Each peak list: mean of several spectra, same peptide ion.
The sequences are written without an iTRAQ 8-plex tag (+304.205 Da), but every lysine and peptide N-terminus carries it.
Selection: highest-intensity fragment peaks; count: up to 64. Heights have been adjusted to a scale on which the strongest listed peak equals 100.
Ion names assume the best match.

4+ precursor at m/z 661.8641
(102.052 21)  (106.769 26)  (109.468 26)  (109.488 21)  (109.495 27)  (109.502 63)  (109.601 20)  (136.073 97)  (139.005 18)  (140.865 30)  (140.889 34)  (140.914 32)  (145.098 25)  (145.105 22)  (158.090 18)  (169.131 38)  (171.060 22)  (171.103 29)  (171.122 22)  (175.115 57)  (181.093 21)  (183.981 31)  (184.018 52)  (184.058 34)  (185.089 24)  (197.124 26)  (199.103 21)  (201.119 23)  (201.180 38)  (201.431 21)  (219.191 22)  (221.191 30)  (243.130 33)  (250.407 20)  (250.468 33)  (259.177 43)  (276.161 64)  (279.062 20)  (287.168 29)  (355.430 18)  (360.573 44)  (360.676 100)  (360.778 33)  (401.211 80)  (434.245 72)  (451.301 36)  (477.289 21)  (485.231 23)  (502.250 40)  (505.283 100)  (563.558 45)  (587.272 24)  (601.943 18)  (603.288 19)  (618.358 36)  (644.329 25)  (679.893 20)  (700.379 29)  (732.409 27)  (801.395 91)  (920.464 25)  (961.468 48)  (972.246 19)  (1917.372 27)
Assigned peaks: 175.115: y1+ +R | 502.250: y4+ +PTE | 603.288: y5+ +T | 801.395: y7+ +PT | 434.245: b1+ +E | 505.283: b2+ +A | 618.358: b3+ +L | 732.409: b4+ +N | 961.468: b6+ +ND | 158.090: y1-NH3+ | 485.231: y4-NH3+ | 477.289: a2+ | 102.052: immonium E
Sequences that fit:
* EALNNDIELVLLTTPTTPTER - 90%
Elemental formula: C108[13C]7H194N29[15N]O40
Backbone bonds with an ion: 9 of 20
Protein match: Tryptophan synthase alpha chain, chloroplastic (TSA1, Q42529)
Location: 188-208
Taxon: Arabidopsis thaliana
Order not shown by the fragments: N5-D6, I7-T14, P15-T16, P18-E20

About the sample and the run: Sample species: Arabidopsis thaliana. Frag. method: HCD.